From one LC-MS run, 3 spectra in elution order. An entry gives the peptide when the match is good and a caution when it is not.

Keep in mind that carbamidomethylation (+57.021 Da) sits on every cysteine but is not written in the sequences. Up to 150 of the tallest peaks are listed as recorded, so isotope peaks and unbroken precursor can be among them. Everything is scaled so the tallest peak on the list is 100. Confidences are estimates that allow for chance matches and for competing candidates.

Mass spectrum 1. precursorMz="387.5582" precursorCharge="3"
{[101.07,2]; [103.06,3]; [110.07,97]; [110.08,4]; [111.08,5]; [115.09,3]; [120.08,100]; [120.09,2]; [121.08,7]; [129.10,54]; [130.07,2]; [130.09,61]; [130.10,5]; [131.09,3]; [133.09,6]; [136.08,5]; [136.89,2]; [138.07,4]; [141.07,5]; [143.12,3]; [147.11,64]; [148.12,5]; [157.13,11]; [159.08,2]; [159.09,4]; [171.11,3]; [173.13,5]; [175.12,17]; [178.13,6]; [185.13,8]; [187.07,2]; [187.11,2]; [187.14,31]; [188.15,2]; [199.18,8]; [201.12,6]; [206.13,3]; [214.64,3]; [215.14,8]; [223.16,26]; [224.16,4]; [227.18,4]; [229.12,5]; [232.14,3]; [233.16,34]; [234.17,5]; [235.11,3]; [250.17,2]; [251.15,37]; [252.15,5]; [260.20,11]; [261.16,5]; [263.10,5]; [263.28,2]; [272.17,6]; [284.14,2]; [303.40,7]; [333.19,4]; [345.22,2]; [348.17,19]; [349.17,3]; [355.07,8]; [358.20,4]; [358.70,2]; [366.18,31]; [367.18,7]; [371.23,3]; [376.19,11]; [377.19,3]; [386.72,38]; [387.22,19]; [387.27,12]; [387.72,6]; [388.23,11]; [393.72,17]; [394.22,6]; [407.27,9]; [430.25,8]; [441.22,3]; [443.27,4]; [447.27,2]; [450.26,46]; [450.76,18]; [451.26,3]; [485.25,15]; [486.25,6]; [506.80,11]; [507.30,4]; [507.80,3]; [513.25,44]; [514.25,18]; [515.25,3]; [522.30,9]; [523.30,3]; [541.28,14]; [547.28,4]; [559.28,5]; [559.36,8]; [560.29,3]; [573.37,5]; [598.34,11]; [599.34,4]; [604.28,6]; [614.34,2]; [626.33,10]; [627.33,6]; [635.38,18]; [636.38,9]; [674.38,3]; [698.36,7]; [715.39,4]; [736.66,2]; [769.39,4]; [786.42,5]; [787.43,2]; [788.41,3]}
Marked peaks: -
Call: unidentified
Observed mass: 1159.653 Da

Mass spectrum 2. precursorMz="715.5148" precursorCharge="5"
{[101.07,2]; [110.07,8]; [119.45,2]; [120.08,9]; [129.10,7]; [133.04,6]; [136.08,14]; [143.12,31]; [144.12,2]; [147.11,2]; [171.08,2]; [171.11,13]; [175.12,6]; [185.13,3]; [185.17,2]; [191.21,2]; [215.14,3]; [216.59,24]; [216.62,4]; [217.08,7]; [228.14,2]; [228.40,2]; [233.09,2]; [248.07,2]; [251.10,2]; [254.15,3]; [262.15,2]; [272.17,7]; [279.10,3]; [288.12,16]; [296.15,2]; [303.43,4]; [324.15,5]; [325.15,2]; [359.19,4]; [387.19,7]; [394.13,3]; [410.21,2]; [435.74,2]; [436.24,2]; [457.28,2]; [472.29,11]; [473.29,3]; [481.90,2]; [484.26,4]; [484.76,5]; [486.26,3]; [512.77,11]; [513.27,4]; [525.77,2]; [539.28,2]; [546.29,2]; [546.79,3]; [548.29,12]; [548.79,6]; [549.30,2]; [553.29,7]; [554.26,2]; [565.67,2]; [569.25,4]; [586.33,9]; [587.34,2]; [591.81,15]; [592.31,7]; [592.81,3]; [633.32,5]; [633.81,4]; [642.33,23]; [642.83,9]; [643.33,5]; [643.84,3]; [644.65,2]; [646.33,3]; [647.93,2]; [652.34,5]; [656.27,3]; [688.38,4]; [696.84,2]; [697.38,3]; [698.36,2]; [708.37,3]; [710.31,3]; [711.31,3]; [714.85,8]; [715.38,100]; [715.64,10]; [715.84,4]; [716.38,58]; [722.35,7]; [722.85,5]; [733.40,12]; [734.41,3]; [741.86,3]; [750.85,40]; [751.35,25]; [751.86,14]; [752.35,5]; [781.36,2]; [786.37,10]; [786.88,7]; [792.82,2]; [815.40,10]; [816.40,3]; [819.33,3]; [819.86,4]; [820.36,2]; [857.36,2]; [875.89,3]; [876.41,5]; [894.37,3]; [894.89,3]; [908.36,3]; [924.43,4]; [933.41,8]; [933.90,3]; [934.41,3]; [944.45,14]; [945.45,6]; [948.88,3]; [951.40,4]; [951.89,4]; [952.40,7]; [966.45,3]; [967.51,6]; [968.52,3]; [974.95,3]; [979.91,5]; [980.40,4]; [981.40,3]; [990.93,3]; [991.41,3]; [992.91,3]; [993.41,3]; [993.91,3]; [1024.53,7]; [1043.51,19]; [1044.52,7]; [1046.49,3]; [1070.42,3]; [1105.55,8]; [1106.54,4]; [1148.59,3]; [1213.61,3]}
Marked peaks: -
Call: none found
Observed mass: 3572.538 Da
A peptide near this m/z would explain some peaks: SEAVVEYVFSGSR (2+), giving y1 175.12, b2 217.08, y2 262.15, b3 288.12, b4 387.19, b5 486.26, y6 652.34, y7 815.40, y8 944.45, y9 1043.51

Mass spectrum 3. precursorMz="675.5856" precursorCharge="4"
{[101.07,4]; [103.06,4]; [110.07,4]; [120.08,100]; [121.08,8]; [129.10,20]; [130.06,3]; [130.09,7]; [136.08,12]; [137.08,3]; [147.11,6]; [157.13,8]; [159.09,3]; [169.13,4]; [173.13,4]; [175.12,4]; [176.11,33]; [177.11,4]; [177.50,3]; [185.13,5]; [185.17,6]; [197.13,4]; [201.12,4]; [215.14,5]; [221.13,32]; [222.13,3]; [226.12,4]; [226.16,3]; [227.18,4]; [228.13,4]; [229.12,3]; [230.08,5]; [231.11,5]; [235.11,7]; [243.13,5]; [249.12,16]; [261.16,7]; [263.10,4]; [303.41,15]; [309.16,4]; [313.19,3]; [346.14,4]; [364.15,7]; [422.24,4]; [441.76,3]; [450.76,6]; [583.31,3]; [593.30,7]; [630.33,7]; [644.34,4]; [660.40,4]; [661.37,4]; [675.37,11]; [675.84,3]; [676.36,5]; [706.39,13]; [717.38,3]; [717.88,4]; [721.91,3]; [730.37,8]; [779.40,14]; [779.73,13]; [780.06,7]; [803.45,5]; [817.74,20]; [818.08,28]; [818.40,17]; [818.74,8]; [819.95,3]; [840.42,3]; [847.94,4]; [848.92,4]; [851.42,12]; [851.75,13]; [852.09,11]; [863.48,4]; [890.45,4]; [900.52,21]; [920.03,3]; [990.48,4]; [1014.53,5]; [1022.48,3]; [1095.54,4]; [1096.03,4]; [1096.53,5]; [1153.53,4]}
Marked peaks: -
Call: unidentified
Observed mass: 2698.313 Da

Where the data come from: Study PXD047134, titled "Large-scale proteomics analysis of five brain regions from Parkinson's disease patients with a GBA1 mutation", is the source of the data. The origin of the sample is Homo sapiens. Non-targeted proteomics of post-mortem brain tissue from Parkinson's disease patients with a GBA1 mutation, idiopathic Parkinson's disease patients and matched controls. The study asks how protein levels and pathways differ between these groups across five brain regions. Recorded for this sample: material: brain tissue; clinical group: idiopathic Parkinson's disease. The peptides result from digestion with trypsin. Peptides were fragmented with HCD and the spectra were recorded on Q Exactive HF.